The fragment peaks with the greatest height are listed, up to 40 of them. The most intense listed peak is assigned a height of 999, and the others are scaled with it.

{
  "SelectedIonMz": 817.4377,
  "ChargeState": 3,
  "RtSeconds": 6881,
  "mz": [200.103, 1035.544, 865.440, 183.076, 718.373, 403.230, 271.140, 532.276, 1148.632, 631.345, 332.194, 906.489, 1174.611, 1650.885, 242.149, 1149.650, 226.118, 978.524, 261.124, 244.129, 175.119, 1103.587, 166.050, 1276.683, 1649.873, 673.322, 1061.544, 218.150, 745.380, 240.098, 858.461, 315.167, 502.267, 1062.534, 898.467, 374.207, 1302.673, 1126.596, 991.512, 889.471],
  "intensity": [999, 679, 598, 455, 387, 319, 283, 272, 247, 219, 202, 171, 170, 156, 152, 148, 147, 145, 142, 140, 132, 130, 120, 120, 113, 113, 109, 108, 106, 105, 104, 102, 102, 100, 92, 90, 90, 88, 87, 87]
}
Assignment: AQASSLDKPYIQIGIFSVEANAK - 99%
PTMs: none | Explained intensity: 81% | Protein match: Lipoprotein, putative (SPO2738, Q5LPW1) | Position in protein: 212-234 | Protein's organism: Ruegeria pomeroyi | Order not shown by the fragments: A1-Q2, S4-D7, Y10-I11, A22-K23
Peak annotations:
  200.103 b2
  1035.544 y10
  865.440 y8
  183.076 b2-17
  718.373 y7
  403.230 y4
  271.140 b3
  532.276 y5
  1148.632 y11
  631.345 y6
  332.194 y3
  1174.611 b11
  1650.885 y15 M+1
  242.149 internal IQ
  978.524 y9
  261.124 internal PY
  244.129 internal DK
  1276.683 y12
  1649.873 y15
  673.322 b7
  218.150 y2
  858.461 b16-17(2+)
  315.167 y3-17
  502.267 internal PYIQ
  898.467 b9
  374.207 internal PYI
  1302.673 b12

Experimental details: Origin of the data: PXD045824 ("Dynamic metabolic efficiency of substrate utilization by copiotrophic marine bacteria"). Species in the dataset: Alteromonas macleodii and Ruegeria pomeroyi DSS-3. Two copiotrophic marine bacteria, Ruegeria pomeroyi DSS-3 and Alteromonas macleodii MIT1002, were grown in batch culture on glucose, acetate, or both at equal carbon equivalents. Growth, uptake, respiration and gene and protein expression were followed through the growth cycle to understand determinants of bacterial growth and carbon use efficiency. Proteomes of biological triplicates were measured by label-free LC-MS/MS. Sample conditions: strain: DSS-3; material: cells; medium: acetate. Digestion of the proteins employed trypsin. What were the spectra measured on? Orbitrap Fusion.